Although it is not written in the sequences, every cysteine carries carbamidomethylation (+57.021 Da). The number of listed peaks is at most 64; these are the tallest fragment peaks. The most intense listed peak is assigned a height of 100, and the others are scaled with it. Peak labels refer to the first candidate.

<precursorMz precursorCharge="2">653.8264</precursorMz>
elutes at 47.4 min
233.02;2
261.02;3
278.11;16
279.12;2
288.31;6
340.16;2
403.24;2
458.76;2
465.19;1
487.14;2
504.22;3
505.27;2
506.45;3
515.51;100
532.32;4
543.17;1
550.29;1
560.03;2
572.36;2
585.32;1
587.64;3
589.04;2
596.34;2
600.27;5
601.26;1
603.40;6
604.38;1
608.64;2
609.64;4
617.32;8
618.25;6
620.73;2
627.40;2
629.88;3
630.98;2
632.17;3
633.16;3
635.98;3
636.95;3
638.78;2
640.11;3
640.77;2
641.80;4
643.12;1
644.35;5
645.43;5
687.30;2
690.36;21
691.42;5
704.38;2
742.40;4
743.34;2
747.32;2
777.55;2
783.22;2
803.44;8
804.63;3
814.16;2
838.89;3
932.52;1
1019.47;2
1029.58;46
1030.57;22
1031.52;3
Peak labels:
m/z 261.02: b2-17
m/z 278.11: b2
m/z 288.31: y2
m/z 504.22: b4
m/z 515.51: y9^2
m/z 532.32: y4
m/z 572.36: y10^2
m/z 600.27: b5-17
m/z 601.26: b5-17 iso1
m/z 603.40: y5
m/z 604.38: y5 iso1
m/z 617.32: b5
m/z 690.36: y6
m/z 691.42: y6 iso1
m/z 704.38: b6
m/z 803.44: y7
m/z 804.63: y7 iso1
m/z 1019.47: b9
m/z 1029.58: y9
m/z 1030.57: y9 iso1
Best hit: YNPEISAEDLR
How sure: confident
Formula: C56H87N15O21
Calculated mass: 1305.6201 Da
Precursor error: +13.9 ppm
Share of listed intensity explained: 71%
Bonds covered: 7 of 10
Precursor neutral mass: 1305.638 Da
Order not shown by the fragments: P3-E4, E8-D9, L10-R11

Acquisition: Conditions of this sample: organism: Azotobacter chroococcum; strain: NCIMB 8003; material: cells. The digestion used trypsin. Instrument: Orbitrap Fusion, CID. Low-resolution MS/MS; allow 0.5 m/z on fragment masses.